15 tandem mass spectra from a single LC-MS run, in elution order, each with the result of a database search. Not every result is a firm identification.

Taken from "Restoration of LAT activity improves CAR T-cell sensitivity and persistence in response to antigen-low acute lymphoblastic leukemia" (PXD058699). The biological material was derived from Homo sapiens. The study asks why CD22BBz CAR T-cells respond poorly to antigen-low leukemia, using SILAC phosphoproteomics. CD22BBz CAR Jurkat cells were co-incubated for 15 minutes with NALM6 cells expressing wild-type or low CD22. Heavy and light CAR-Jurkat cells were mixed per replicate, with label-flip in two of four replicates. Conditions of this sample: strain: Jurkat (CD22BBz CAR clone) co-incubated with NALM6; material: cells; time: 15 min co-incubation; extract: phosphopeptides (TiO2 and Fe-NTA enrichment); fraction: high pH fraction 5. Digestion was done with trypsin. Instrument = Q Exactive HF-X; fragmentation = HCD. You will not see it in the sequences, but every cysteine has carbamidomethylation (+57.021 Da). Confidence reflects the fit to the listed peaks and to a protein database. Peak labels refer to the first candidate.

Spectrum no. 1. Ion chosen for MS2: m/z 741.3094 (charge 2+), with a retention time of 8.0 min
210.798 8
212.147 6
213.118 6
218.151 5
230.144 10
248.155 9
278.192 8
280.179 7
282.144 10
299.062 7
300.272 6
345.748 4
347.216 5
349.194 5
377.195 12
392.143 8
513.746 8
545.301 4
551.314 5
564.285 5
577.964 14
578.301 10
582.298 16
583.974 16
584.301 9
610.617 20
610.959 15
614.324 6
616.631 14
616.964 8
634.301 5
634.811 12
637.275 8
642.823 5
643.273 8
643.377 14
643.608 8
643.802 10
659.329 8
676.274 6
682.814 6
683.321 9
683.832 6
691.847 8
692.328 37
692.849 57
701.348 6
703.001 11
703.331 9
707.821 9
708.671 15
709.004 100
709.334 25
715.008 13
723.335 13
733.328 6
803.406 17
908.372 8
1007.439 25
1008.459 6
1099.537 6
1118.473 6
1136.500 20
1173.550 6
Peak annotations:
230.144 → b2-H2O
248.155 → b2
280.179 → y2
377.195 → b3
634.811 → y11-H3PO4²⁺
643.273 → b5
692.328 → precursor-H3PO4²⁺
908.372 → y8-H3PO4
1007.439 → y9-H3PO4
1136.500 → y10-H3PO4
Shortlist: {"DK[Label:2H(4)]EVS[Phospho]DDEAEEK[Label:2H(4)]": "99%"}
From protein: Heat shock protein HSP 90-alpha (HSP90AA1, P07900)
Protein positions: 227-238

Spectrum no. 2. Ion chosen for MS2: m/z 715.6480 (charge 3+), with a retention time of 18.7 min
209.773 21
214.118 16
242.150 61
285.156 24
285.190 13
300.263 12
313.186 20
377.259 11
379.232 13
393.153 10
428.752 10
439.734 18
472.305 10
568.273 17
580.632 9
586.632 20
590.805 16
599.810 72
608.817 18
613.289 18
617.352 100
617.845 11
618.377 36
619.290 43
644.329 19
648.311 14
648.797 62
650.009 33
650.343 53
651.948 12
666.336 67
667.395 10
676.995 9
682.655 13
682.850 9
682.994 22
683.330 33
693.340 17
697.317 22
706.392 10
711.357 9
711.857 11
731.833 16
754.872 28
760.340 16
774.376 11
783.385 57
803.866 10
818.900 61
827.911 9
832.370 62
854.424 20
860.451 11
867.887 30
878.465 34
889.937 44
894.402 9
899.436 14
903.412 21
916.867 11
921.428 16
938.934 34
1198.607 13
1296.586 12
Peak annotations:
214.118 → int. AAA
242.150 → b3
285.156 → int. AAAA
285.190 → a4
313.186 → b4
439.734 → y7²⁺
472.305 → y3
599.810 → y11-H3PO4²⁺
648.797 → y11²⁺
682.994 → precursor-H3PO4³⁺
683.330 → precursor-H3PO4³⁺+i
731.833 → y13-H3PO4²⁺
760.340 → y14-H3PO4²⁺
803.866 → y15-H3PO4²⁺
832.370 → y16-H3PO4²⁺
860.451 → y7-H2O
867.887 → y17-H3PO4²⁺
878.465 → y7
903.412 → y18-H3PO4²⁺
916.867 → y17²⁺
938.934 → y19-H3PO4²⁺
1198.607 → y11-H3PO4
1296.586 → y11
Shortlist: {"VAAAAGSGPS[Phospho]PPGS[Phospho]PGHDR[Label:13C(6)]ER[Label:13C(6)]": "98%"}
From protein: Phosphatidylinositol 4-kinase type 2-alpha (PI4K2A, Q9BTU6)
Protein positions: 38-58

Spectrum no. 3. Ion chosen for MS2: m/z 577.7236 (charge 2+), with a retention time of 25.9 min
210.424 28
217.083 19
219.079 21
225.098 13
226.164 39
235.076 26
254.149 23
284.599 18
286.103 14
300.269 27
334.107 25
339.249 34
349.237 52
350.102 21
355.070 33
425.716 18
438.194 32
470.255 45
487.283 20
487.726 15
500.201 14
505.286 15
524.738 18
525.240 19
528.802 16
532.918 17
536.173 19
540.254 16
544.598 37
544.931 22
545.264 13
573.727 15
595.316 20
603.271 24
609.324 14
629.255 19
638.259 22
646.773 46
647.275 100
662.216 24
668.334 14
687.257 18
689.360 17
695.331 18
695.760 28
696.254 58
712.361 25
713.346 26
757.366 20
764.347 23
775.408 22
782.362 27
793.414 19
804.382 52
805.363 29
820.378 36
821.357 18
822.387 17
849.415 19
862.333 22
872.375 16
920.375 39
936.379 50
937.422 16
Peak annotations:
235.076 → b2
286.103 → b3-CH4SO
349.237 → y3
350.102 → b3
505.286 → y5-H3PO4
603.271 → y5
822.387 → y8-H3PO4
920.375 → y8
Shortlist: {"SM[Oxidation]DAMS[Phospho]SPTK[Label:2H(4)]": "15%", "SMDAM[Oxidation]SS[Phospho]PTK[Label:2H(4)]": "10%", "SMDAM[Oxidation]S[Phospho]SPTK[Label:2H(4)]": "5%", "other": "70%"}
Positional isomers that this scan does not fully resolve.

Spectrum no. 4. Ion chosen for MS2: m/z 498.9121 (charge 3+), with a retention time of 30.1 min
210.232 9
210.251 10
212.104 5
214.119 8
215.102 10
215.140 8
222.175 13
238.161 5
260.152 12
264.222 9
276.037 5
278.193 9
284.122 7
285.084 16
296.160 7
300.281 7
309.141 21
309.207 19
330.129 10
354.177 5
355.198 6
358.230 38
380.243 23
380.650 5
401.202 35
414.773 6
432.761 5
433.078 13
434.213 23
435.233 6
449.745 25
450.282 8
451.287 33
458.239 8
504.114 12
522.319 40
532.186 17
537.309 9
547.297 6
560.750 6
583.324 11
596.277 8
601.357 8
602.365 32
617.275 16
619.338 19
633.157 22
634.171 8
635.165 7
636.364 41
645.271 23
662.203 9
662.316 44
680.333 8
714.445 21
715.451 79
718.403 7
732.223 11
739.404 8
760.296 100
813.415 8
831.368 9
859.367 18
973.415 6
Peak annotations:
214.119 → int. VN
215.102 → int. DV
222.175 → y2
309.207 → y3
330.129 → int. R[Label:13C(6)]S[Phospho]
380.243 → y4
380.650 → b6²⁺
434.213 → b4-H3PO4
451.287 → y5
522.319 → y6
532.186 → b4
547.297 → b5-H3PO4
617.275 → a5
619.338 → y7-NH3
636.364 → y7
645.271 → b5
662.316 → b6-H3PO4
718.403 → y8-NH3
760.296 → b6
831.368 → a7
859.367 → b7
973.415 → b8
Shortlist: {"SR[Label:13C(6)]S[Phospho]DIDVNAAASAK[Label:2H(4)]": "50%", "S[Phospho]R[Label:13C(6)]SDIDVNAAASAK[Label:2H(4)]": "45%"}
Positional isomers that this scan does not fully resolve.
From protein: CLIP-associating protein 1 (CLASP1, Q7Z460)
Protein positions: 598-611

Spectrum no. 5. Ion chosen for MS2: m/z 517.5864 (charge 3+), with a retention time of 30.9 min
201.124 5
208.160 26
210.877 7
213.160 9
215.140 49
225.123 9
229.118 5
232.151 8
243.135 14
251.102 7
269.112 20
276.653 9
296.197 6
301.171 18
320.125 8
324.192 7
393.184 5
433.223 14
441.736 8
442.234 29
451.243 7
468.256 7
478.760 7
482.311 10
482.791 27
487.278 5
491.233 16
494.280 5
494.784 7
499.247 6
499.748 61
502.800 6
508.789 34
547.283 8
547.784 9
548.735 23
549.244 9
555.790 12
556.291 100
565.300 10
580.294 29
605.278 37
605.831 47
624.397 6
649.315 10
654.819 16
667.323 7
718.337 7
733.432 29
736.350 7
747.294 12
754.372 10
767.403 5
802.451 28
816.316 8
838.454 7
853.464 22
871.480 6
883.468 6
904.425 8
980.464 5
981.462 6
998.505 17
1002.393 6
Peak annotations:
201.124 → int. LD-CO
208.160 → y2
213.160 → int. LV
215.140 → a2
225.123 → b2-H2O
229.118 → int. LD
243.135 → b2
324.192 → b3-H2O
442.234 → y8-H3PO4²⁺
451.243 → y4
499.748 → y9-H3PO4²⁺
548.735 → y9²⁺
556.291 → y10-H3PO4²⁺
605.278 → y10²⁺
605.831 → y11-H3PO4²⁺
654.819 → y11²⁺
667.323 → b6-NH3
754.372 → b7-NH3
883.468 → y8-H3PO4
998.505 → y9-H3PO4
Shortlist: {"ELVLDNSR[Label:13C(6)]S[Phospho]NEGK[Label:2H(4)]": "50%", "ELVLDNS[Phospho]R[Label:13C(6)]SNEGK[Label:2H(4)]": "45%"}
Positional isomers that this scan does not fully resolve.
From protein: Acidic leucine-rich nuclear phosphoprotein 32 family member A (ANP32A, P39687)
Protein positions: 21-33

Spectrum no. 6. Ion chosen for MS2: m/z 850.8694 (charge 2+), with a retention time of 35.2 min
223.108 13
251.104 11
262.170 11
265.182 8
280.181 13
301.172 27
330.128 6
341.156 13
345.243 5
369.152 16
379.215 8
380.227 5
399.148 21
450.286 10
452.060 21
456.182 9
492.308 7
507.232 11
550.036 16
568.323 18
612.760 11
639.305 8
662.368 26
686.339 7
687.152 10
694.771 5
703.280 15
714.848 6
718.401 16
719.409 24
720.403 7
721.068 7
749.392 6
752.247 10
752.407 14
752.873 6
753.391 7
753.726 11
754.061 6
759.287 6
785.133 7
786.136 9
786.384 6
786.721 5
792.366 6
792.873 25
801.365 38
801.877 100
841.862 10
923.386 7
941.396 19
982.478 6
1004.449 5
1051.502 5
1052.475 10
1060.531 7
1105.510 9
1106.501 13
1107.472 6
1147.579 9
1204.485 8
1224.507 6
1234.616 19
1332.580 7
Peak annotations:
262.170 → y2-H2O
280.181 → y2
341.156 → a4
369.152 → b4
450.286 → y4
456.182 → b5
612.760 → b13-H3PO4²⁺
662.368 → y6
686.339 → y13-H3PO4²⁺
714.848 → y14-H3PO4²⁺
759.287 → b8
801.877 → precursor-H3PO4²⁺
841.862 → precursor-H2O²⁺
941.396 → b10-H3PO4
1060.531 → y10-H3PO4
1147.579 → y11-H3PO4
1224.507 → b13-H3PO4
1234.616 → y12-H3PO4
1332.580 → y12
Shortlist: {"SSGHSSSELS[Phospho]PDAVEK[Label:2H(4)]": "85%", "SSGHSSS[Phospho]ELSPDAVEK[Label:2H(4)]": "10%"}
Positional isomers that this scan does not fully resolve.
From protein: Serine/arginine repetitive matrix protein 2 (SRRM2, Q9UQ35)
Protein positions: 1378-1393

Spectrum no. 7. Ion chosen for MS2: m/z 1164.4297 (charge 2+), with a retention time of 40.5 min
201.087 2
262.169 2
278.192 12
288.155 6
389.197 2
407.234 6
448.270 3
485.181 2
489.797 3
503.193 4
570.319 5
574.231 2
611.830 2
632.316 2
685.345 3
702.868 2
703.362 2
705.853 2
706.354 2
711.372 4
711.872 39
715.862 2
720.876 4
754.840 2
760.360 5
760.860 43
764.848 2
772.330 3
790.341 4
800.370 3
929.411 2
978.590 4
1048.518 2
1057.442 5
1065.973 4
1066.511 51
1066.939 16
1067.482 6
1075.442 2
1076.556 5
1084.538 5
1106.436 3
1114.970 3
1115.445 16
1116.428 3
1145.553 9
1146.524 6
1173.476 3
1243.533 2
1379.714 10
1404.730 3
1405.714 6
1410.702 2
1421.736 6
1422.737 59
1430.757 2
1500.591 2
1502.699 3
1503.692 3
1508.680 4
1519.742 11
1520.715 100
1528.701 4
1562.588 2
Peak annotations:
262.169 → y2-NH3
448.270 → b4
570.319 → y4
632.316 → b6-H3PO4
685.345 → y5
800.370 → y6
929.411 → y7
1115.445 → precursor-H3PO4²⁺
1173.476 → y9
1500.591 → y12-H3PO4
Shortlist: {"K[Label:2H(4)]SLDS[Phospho]DES[Phospho]EDEEDDYQQK[Label:2H(4)]": "85%", "other": "15%"}
From protein: 28 kDa heat- and acid-stable phosphoprotein (PDAP1, Q13442)
Protein positions: 56-73

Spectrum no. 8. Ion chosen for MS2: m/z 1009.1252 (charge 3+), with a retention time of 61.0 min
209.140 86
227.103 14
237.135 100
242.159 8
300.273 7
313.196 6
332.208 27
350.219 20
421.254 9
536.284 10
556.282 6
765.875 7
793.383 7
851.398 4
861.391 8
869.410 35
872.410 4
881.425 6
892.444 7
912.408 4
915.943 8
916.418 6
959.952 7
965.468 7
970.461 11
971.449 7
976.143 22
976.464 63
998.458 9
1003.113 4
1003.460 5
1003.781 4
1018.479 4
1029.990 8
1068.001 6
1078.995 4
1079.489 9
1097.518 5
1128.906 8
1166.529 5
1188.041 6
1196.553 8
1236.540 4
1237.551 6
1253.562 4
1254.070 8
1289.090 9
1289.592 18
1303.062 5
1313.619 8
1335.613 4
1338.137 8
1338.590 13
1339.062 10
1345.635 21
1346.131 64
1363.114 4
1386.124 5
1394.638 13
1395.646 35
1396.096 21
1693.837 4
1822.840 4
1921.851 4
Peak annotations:
209.140 → a2
237.135 → b2
332.208 → b3-H2O
350.219 → b3
421.254 → b4
536.284 → b5
793.383 → b7
861.391 → y8
892.444 → b8
1394.638 → y25-H3PO4²⁺
Shortlist: {"HVIADQEVM[Oxidation]ETNRVES[Phospho]VEPSENEASK isolated at M+2": "60%", "HVIADQEVM[Oxidation]ET[Phospho]NRVESVEPSENEASK isolated at M+2": "10%", "other": "30%"}
Positional isomers that this scan does not fully resolve.

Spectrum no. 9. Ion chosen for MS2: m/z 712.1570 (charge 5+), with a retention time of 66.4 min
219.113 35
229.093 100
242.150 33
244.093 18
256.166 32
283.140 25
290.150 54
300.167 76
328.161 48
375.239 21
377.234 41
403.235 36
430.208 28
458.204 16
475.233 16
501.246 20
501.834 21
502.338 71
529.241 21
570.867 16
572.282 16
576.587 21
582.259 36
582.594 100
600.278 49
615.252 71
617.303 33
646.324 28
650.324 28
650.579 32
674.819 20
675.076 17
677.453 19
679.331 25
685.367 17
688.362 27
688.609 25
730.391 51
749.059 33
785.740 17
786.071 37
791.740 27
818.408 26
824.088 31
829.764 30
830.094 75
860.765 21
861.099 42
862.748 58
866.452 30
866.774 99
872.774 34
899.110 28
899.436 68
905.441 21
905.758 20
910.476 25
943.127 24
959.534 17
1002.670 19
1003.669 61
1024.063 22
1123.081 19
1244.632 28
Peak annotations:
229.093 → b3
256.166 → int. AAL
290.150 → int. FAA
300.167 → a4
328.161 → b4
377.234 → y3
403.235 → int. FAAL
458.204 → b5-NH3
475.233 → b5
502.338 → y9²⁺
529.241 → b6-NH3
570.867 → y10²⁺
600.278 → b7-NH3
617.303 → b7
677.453 → y6
730.391 → b8
862.748 → y21³⁺
905.441 → y22³⁺
943.127 → y23³⁺
959.534 → y16²⁺
1003.669 → y9
1024.063 → y17²⁺
1123.081 → y19-H3PO4²⁺
1244.632 → y21-H3PO4²⁺
Shortlist: {"GGNVFAALIQDQS[Phospho]EEEEEEEK[Label:2H(4)]HPPK[Label:2H(4)]PAK[Label:2H(4)]PEK[Label:2H(4)]": "90%"}
From protein: ATP-binding cassette sub-family F member 1 (ABCF1, Q8NE71)
Protein positions: 128-158

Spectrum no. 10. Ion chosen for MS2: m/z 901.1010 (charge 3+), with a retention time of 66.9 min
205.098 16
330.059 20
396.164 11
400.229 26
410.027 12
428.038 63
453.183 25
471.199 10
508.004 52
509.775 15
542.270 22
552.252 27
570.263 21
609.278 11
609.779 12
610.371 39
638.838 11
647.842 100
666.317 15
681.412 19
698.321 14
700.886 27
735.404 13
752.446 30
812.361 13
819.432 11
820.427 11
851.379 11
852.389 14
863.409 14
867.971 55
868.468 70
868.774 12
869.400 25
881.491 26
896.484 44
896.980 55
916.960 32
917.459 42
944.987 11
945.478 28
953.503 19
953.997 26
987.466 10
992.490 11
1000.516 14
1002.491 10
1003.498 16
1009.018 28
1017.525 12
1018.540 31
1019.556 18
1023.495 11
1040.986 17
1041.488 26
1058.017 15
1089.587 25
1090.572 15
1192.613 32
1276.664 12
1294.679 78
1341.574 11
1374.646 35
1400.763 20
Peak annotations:
396.164 → b7-H2O
400.229 → y4
453.183 → b8-H2O
471.199 → b8
509.775 → y10²⁺
542.270 → a9
552.252 → b9-H2O
570.263 → b9
610.371 → y6
681.412 → y7
698.321 → b10
700.886 → y14²⁺
735.404 → y8-NH3
752.446 → y8
812.361 → b11
819.432 → y17-H3PO4²⁺
851.379 → b12-H2O
867.971 → y18-H3PO4²⁺
868.468 → y18-H3PO4²⁺+i
869.400 → b12
881.491 → y9
896.484 → y19-H3PO4²⁺
896.980 → y19-H3PO4²⁺+i
916.960 → y18²⁺
917.459 → y18²⁺+i
945.478 → y19²⁺
953.503 → y20-H3PO4²⁺
953.997 → y20-H3PO4²⁺+i
1000.516 → y10-H2O
1002.491 → y20²⁺
1017.525 → y21-H3PO4²⁺
1018.540 → y10
1058.017 → y21-NH3²⁺
1089.587 → y11
1400.763 → y14
Shortlist: {"AGGGGGGGVQNGPPAS[Phospho]PTLAHEAAPLPAGR": "90%"}
From protein: MAP/microtubule affinity-regulating kinase 4 (MARK4, Q96L34)
Protein positions: 579-608

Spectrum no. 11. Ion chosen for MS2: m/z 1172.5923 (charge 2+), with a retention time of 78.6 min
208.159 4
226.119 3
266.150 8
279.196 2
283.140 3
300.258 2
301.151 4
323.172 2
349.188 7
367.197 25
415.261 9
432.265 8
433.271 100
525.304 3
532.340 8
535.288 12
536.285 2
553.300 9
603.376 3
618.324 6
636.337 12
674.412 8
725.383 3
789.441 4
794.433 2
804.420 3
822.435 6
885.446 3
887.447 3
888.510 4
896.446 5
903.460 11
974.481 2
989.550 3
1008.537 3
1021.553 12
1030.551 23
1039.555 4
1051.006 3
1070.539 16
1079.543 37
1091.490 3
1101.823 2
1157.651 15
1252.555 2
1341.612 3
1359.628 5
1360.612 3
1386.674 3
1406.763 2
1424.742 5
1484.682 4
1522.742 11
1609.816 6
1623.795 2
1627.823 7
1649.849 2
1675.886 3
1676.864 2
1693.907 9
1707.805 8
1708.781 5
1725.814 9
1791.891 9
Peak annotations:
208.159 → y2
226.119 → int. PGA
266.150 → b3-H2O
279.196 → y3
283.140 → int. PGAG
367.197 → int. PPAT
433.271 → y5
525.304 → a6
532.340 → y6
535.288 → b6-H2O
553.300 → b6
603.376 → y7
674.412 → y8
789.441 → y9
804.420 → b9-H2O
822.435 → b9
887.447 → y19-H2O²⁺
888.510 → y10
896.446 → y19²⁺
989.550 → y11
1030.551 → y23-H3PO4²⁺
1070.539 → y23-H2O²⁺
1079.543 → y23²⁺
1157.651 → y13
1522.742 → y16
1623.795 → y17
1693.907 → y19-H3PO4
1791.891 → y19
Shortlist: {"SVPPATPATPTS[Phospho]PATVDAAVPGAGK[Label:2H(4)]": "90%", "SVPPATPATPT[Phospho]SPATVDAAVPGAGK[Label:2H(4)]": "5%"}
Positional isomers that this scan does not fully resolve.
From protein: Phostensin (PPP1R18, Q6NYC8)
Protein positions: 479-503

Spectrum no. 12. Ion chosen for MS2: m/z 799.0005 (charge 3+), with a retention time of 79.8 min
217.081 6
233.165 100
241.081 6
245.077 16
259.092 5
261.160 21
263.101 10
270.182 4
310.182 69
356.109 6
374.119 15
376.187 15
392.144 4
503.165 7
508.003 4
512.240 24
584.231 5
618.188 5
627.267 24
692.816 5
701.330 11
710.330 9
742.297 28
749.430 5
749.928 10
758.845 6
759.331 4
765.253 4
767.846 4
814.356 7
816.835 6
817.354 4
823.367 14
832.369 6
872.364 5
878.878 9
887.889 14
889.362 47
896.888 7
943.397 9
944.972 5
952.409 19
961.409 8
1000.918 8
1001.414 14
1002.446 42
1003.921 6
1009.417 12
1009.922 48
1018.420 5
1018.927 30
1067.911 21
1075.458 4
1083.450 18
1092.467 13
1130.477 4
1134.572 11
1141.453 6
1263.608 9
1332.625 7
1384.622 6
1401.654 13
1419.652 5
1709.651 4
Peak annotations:
217.081 → int. DE-CO
233.165 → a2
241.081 → int. EE-H2O
245.077 → int. DE
259.092 → int. EE
261.160 → b2
263.101 → int. FD
310.182 → y2
356.109 → int. DEE-H2O
374.119 → int. DEE
376.187 → b3
392.144 → int. FDE
503.165 → int. DEEE
512.240 → y4
627.267 → y5
710.330 → y12-H3PO4²⁺
742.297 → y6
759.331 → y12²⁺
767.846 → y13-H3PO4²⁺
816.835 → y13²⁺
832.369 → y14-H3PO4²⁺
889.362 → y7
896.888 → y15-H3PO4²⁺
961.409 → y16-H3PO4²⁺
1002.446 → y8
1018.927 → y17-H3PO4²⁺
1067.911 → y17²⁺
1092.467 → y18-H3PO4²⁺
1134.572 → y9
1141.453 → y18²⁺
1263.608 → y10
1332.625 → y11-H3PO4
1419.652 → y12-H3PO4
Shortlist: {"LFDEEEDSS[Phospho]EK[Label:2H(4)]LFDDSDER[Label:13C(6)]": "70%", "LFDEEEDS[Phospho]SEK[Label:2H(4)]LFDDSDER[Label:13C(6)]": "30%"}
Positional isomers that this scan does not fully resolve.
From protein: 17S U2 SnRNP complex component HTATSF1 (HTATSF1, O43719)
Protein positions: 706-724

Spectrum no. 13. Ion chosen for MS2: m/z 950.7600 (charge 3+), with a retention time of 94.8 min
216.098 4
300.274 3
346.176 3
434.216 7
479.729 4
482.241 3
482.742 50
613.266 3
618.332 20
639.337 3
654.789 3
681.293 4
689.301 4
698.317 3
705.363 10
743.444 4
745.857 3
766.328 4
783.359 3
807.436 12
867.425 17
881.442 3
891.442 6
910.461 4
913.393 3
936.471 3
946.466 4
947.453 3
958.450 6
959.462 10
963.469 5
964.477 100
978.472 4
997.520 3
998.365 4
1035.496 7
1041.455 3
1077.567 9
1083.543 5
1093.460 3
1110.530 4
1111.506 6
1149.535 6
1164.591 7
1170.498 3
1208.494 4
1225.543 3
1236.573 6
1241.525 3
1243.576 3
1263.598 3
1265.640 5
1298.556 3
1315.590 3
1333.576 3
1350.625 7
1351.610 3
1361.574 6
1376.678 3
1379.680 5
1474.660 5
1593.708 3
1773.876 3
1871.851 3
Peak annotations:
639.337 → y5
807.436 → y7
936.471 → y8
1083.543 → y9
1110.530 → b10-H3PO4
1111.506 → y19²⁺
1208.494 → b10
1225.543 → y10-H2O
1243.576 → y10
Shortlist: {"AYHEQLS[Phospho]VAEITNACFEPANQM[Oxidation]VK[Label:2H(4)]": "75%", "AY[Phospho]HEQLSVAEITNACFEPANQM[Oxidation]VK[Label:2H(4)]": "10%", "other": "15%"}
Positional isomers that this scan does not fully resolve.

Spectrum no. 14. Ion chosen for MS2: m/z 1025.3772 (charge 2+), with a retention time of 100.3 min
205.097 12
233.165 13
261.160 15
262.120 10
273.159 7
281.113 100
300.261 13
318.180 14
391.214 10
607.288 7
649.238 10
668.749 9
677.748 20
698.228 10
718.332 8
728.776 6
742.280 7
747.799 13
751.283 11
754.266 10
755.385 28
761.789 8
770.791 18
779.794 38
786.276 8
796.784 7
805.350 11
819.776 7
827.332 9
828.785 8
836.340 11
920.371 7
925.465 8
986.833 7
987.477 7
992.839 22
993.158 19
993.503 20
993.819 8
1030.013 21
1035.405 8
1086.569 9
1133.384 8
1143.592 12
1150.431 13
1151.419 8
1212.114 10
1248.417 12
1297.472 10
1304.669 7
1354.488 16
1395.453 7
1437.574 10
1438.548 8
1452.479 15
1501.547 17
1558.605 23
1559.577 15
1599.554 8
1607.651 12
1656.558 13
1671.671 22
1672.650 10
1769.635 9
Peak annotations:
205.097 → int. GF
233.165 → int. LF-CO
261.160 → int. LF
262.120 → int. GFG
281.113 → y2
318.180 → int. FGL
391.214 → b3
607.288 → b5
649.238 → b11-H3PO4²⁺
677.748 → b12-H3PO4²⁺
698.228 → b11²⁺
718.332 → b6-H2O
751.283 → b13-H3PO4²⁺
779.794 → b14-H3PO4²⁺
805.350 → b7-H3PO4
819.776 → b14-H2O²⁺
828.785 → b14²⁺
836.340 → b15-H3PO4²⁺
920.371 → b8-H3PO4
1035.405 → b9-H3PO4
1133.384 → b9
1150.431 → b10-H3PO4
1248.417 → b10
1297.472 → b11-H3PO4
1354.488 → b12-H3PO4
1395.453 → b11
1452.479 → b12
1501.547 → b13-H3PO4
1558.605 → b14-H3PO4
1599.554 → b13
1656.558 → b14
1671.671 → b15-H3PO4
1769.635 → b15
Shortlist: {"K[Label:2H(4)]EESEES[Phospho]DDDM[Oxidation]GFGLFD": "90%", "K[Label:2H(4)]EES[Phospho]EESDDDM[Oxidation]GFGLFD": "10%"}
Positional isomers that this scan does not fully resolve.

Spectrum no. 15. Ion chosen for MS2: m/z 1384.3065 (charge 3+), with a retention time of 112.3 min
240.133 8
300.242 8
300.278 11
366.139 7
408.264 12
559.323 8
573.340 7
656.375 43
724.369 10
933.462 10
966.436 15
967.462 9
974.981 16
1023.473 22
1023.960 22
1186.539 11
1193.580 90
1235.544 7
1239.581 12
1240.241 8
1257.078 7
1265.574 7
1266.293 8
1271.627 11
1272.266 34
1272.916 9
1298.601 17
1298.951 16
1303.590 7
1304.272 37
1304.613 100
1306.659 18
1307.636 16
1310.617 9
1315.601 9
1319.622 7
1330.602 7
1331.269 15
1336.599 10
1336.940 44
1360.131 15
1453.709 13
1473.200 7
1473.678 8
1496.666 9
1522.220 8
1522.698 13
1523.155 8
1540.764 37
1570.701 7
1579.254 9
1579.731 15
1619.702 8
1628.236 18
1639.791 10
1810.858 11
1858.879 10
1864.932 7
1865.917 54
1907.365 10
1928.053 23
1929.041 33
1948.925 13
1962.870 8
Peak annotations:
240.133 → b3
366.139 → int. ALT[Phospho]
408.264 → y4
573.340 → int. PPPPAL
933.462 → y17²⁺
967.462 → y9
974.981 → y18-H3PO4²⁺
1023.960 → y18²⁺
1193.580 → y11
1257.078 → y22²⁺
1306.659 → y12
1336.940 → y36³⁺
1453.709 → y13
1473.200 → y27-H3PO4²⁺
1522.220 → y27²⁺
1540.764 → y14
1570.701 → y28-H2O²⁺
1579.254 → y29-H3PO4²⁺
1579.731 → y28²⁺
1619.702 → y29-NH3²⁺
1628.236 → y29²⁺
1858.879 → b35-H3PO4²⁺
1865.917 → y17
1907.365 → y35-H3PO4²⁺
1948.925 → y18-H3PO4
Shortlist: {"AAPPPPALT[Phospho]PDSQTVDSSCK[Label:2H(4)]T[Phospho]PEVSFLPEEATEEAGVR[Label:13C(6)]": "65%", "AAPPPPALT[Phospho]PDSQTVDSS[Phospho]CK[Label:2H(4)]TPEVSFLPEEATEEAGVR[Label:13C(6)]": "5%", "AAPPPPALT[Phospho]PDSQTVDS[Phospho]SCK[Label:2H(4)]TPEVSFLPEEATEEAGVR[Label:13C(6)]": "5%", "other": "25%"}
Positional isomers that this scan does not fully resolve.